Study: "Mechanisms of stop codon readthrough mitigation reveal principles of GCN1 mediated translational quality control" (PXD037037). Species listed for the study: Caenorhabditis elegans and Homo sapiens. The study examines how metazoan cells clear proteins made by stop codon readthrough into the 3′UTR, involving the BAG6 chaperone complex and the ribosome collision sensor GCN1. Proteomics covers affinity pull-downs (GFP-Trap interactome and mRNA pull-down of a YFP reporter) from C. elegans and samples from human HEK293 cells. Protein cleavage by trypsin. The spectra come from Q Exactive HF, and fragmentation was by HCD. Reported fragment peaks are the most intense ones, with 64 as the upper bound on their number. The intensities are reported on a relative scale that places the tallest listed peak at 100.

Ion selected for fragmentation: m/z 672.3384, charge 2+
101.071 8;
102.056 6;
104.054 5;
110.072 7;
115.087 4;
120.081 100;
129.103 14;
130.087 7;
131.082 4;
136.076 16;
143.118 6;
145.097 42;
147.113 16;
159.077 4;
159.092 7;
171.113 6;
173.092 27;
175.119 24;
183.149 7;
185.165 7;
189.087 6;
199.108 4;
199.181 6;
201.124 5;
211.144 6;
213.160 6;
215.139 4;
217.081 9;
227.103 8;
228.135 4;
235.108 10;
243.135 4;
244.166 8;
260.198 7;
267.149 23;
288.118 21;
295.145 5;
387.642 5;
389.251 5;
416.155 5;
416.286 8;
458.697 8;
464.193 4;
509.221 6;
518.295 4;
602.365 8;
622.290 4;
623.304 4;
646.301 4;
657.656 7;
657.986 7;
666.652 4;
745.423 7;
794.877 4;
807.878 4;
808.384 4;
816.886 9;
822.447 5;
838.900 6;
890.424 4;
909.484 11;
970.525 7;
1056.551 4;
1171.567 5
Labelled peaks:
- 147.11: y1
- 260.20: y2
- 416.29: y4
- 602.37: y5
- 822.45: y7
- 909.48: y8
- 1056.55: y9
- 1171.57: y10
- 173.09: b2
- 288.12: b3
- 129.10: y1-H2O
- 130.09: y1-NH3
- 145.10: a2
- 185.17: internal VL-CO
- 213.16: internal VL
- 235.11: internal FS
- 464.19: internal GYWG
- 120.08: F immonium
- 136.08: Y immonium
- 159.09: W immonium
Call: TADFSGYWGVLK [almost certain]
Formula: C64H90N14O18; Mass error: +4.8 ppm; Matched intensity: 54%; Organism: Caenorhabditis elegans; Observed mass: 1342.662 Da